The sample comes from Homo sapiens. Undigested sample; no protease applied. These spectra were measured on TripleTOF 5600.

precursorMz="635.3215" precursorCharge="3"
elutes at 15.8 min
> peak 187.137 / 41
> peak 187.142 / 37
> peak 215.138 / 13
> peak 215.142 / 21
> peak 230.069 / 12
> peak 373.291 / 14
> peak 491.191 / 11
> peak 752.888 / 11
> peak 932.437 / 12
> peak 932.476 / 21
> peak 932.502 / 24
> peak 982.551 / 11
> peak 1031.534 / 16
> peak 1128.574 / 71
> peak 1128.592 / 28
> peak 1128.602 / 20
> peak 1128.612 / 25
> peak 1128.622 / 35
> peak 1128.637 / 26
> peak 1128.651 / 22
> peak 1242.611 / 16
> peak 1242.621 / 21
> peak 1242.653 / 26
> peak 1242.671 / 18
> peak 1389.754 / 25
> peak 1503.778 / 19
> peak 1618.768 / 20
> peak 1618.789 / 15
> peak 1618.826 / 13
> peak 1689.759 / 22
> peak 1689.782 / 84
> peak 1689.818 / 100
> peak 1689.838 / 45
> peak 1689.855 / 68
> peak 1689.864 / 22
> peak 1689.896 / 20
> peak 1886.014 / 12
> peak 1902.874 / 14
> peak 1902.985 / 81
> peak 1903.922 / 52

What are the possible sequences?
TLADNFNPVSEERGKVQ
Confidence: 99%
Alternative assignments: none close

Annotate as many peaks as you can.
187.142 = a2 | 215.138 = b2 | 491.191 = internal DNFN | 932.476 = y8 | 1031.534 = y9 | 1128.602 = y10 | 1242.653 = y11 | 1389.754 = y12 | 1503.778 = y13 | 1618.789 = y14 | 1689.818 = y15

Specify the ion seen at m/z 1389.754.
What appears at m/z 1389.754 is y12, namely the last 12 residues (FNPVSEERGKVQ), charge 1+.

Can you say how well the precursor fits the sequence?
The calculated m/z comes out at 635.3218, for an error of -0.5 ppm.

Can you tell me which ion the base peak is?
m/z 1689.818 is labelled y15, which refers to the last 15 residues (ADNFNPVSEERGKVQ), charge 1+.

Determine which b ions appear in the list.
b2.